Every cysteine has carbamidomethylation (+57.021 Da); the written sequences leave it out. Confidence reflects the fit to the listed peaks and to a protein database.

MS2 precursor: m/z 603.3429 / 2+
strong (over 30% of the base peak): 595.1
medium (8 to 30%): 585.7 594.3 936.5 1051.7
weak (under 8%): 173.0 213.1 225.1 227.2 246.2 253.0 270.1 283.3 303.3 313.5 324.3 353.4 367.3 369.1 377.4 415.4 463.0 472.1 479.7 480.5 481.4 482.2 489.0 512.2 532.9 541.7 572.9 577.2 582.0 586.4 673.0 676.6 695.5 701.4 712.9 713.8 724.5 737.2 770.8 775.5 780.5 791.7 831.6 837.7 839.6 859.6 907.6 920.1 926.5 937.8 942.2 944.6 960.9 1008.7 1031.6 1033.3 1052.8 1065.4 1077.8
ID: (+26)-KDVLETFTVK [highly likely]
PTMs: an acetaldehyde adduct on the N-terminus; Protein: CD9 antigen (CD9, P21926); Residues: 170-179
Fragment annotation: y2 (246.2), b4 (482.2), b6-NH3 (695.5), y6 (724.5), b7 (859.6), y8 (936.5), y9 (1051.7), y9 M+1 (1052.8)

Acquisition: Source organism: Homo sapiens. The protease here was trypsin. MS2 resolution: low (0.5 m/z tolerance).